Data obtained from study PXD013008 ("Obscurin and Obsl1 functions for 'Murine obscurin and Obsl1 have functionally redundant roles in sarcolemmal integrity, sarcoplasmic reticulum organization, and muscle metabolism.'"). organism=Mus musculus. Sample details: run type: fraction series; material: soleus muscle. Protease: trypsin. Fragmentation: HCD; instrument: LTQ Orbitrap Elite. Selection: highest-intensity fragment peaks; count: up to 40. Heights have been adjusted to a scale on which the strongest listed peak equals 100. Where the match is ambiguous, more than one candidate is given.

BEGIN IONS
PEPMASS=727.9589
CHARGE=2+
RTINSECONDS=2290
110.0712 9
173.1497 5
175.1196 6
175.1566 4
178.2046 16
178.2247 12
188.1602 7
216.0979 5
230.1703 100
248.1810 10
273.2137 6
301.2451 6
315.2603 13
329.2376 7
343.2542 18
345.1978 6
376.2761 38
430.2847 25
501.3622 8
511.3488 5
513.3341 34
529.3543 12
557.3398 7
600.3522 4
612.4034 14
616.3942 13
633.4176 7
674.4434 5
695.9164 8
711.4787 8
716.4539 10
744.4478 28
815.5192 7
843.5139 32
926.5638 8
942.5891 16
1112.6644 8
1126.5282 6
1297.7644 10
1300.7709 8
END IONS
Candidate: [+229.1629]-LSVSQVVHK[+229.1629]
ID confidence: firm
Not ruled out: nothing close
PTMs: a TMT 6/10/11-plex tag on the N-terminus and a TMT 6/10/11-plex tag on K9
Chemical formula: C60[13C]8H117N15[15N]2O17
Precursor error: +0.7 ppm
Intensity explained: 75%
Bond coverage: 8 of 8
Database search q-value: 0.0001
Precursor neutral mass: 1453.903 Da
Assigned peaks:
| m/z | ion |
|---|---|
| 110.0712 | imm H |
| 216.0979 | int. SQ |
| 230.1703 | tag ion |
| 315.2603 | a1 |
| 343.2542 | b1 |
| 376.2761 | y1 |
| 430.2847 | b2 |
| 501.3622 | a3 |
| 511.3488 | b3-H2O |
| 513.3341 | y2 |
| 529.3543 | b3 |
| 612.4034 | y3 |
| 616.3942 | b4 |
| 711.4787 | y4 |
| 716.4539 | a5 |
| 744.4478 | b5 |
| 815.5192 | a6 |
| 843.5139 | b6 |
| 926.5638 | y6 |
| 942.5891 | b7 |
| 1112.6644 | y8 |